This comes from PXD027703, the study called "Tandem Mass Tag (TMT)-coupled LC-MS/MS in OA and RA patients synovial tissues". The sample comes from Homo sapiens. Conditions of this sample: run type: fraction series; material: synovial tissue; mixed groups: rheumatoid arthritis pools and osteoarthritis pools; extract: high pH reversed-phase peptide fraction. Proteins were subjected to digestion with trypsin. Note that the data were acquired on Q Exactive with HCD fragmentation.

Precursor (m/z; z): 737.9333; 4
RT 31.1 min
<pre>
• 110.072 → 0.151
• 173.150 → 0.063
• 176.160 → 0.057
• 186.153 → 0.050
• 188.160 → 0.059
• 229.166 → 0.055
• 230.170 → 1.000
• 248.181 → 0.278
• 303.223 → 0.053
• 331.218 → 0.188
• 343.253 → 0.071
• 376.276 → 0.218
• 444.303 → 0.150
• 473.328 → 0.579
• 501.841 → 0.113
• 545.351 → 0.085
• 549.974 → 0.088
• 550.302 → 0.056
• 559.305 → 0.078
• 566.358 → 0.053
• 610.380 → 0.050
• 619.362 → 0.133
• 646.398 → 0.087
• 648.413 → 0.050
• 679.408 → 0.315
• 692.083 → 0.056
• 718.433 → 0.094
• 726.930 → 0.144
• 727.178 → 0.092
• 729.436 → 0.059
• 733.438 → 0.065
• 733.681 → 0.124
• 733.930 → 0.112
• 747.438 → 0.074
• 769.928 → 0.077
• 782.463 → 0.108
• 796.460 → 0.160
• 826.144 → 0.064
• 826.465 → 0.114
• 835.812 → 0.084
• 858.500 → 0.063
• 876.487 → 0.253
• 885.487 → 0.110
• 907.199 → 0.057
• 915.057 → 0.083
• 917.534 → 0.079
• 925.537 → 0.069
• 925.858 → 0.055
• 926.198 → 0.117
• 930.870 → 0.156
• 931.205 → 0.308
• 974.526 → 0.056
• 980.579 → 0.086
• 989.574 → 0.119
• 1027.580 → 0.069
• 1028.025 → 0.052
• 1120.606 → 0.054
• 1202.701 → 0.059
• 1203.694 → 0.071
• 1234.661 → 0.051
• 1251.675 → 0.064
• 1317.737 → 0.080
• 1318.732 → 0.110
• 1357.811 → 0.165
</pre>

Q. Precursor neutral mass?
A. 2947.704 Da. Working: subtract the proton mass 1.00728 from the m/z, then multiply by 4.

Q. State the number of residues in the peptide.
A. Its length is 18 residues.

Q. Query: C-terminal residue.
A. K, that is, lysine.

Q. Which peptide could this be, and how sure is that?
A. (tmt)-TITTTEIMNK(tmt)PEETAK(tmt)PK(tmt)
Estimated confidence: 0.99

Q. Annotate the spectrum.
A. 376.276 [y1] | 473.328 [y2] | 501.841 [y5(2+)] | 566.358 [y6(2+)] | 1357.811 [y8] | 679.408 [y8(2+)] | 915.057 [y10(2+)] | 610.380 [y10(3+)] | 980.579 [y11(2+)] | 1202.701 [y15(2+)] | 835.812 [y16(3+)] | 331.218 [b1] | 444.303 [b2] | 545.351 [b3] | 646.398 [b4] | 747.438 [b5] | 876.487 [b6] | 989.574 [b7] | 1120.606 [b8] | 1234.661 [b9] | 796.460 [b10(2+)] | 826.144 [b16(3+)] | 729.436 [b5-H2O] | 303.223 [a1] | 733.438 [p-H2O(4+)] | 733.681 [p-NH3(4+)] | 885.487 [internal-PEETAK(tmt)] | 230.170 [cleaved tag] | 733.930 [p-NH3(4+)+i]

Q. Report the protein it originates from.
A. Proteoglycan 4 (PRG4, Q92954), residues 991 to 1008.

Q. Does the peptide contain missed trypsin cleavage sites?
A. No missed cleavages.